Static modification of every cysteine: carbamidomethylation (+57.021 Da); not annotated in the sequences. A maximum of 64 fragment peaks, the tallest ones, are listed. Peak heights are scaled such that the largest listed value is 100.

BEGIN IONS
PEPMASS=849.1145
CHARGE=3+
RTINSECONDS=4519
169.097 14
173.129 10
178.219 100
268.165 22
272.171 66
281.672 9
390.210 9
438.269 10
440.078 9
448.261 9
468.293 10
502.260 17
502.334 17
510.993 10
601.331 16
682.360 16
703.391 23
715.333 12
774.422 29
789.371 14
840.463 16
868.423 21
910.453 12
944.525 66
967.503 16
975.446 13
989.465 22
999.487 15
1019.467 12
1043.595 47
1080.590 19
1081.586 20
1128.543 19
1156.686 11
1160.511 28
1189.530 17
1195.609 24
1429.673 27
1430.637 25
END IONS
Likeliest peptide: VTPAVVAYSENEEIVGLAAK(gg)QSR - fairly high, 90%
Modifications: a diglycine remnant of ubiquitin on K20 | Formula: C110H181N31O38 | Calculated mass: 2544.3184 Da | Mass error: +1.3 ppm | Share of listed intensity explained: 29% | Bond coverage: 6 of 22 | From protein: Heat shock 70 kDa protein 14 (HSPA14, Q0VDF9) | Organism: Homo sapiens | Observed mass: 2544.322 Da
Assignments: 173.129 [a2], 268.165 [int(PAV)], 390.210 [y3], 438.269 [int(PAVVA)], 601.331 [int(PAVVAY)], 703.391 [y5], 774.422 [y6], 944.525 [y8], 1043.595 [y9], 1156.686 [y10]

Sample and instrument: The sample derives from Homo sapiens. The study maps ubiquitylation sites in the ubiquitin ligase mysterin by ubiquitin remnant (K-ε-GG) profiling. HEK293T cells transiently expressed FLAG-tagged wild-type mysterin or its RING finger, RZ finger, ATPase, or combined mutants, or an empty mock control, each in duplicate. Protein digestion was performed with trypsin. Note that the data were acquired on Orbitrap Fusion Lumos with HCD fragmentation.